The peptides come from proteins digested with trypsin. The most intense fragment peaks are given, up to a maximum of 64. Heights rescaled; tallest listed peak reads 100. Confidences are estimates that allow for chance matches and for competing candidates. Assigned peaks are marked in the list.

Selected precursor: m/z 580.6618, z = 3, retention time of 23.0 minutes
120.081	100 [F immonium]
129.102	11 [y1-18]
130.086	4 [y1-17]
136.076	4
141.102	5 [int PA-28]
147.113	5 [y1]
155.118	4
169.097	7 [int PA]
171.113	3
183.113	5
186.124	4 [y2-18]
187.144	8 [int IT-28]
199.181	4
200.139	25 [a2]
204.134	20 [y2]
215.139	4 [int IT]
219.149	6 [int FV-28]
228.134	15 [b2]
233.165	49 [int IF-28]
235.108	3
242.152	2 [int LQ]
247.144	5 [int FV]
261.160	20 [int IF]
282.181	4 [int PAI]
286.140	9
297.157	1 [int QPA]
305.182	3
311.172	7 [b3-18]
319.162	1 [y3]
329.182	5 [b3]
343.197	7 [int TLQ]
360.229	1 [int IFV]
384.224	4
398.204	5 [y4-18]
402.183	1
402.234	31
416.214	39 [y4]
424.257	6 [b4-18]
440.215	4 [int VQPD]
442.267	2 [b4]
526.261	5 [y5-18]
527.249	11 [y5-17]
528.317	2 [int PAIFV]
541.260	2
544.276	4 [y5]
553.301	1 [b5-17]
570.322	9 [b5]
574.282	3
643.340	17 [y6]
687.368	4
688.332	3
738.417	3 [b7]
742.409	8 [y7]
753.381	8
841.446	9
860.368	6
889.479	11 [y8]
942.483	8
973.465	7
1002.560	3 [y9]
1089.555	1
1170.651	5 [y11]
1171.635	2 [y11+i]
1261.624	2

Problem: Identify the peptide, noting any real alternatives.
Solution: NITLQPAIFVVQPDGK [99%]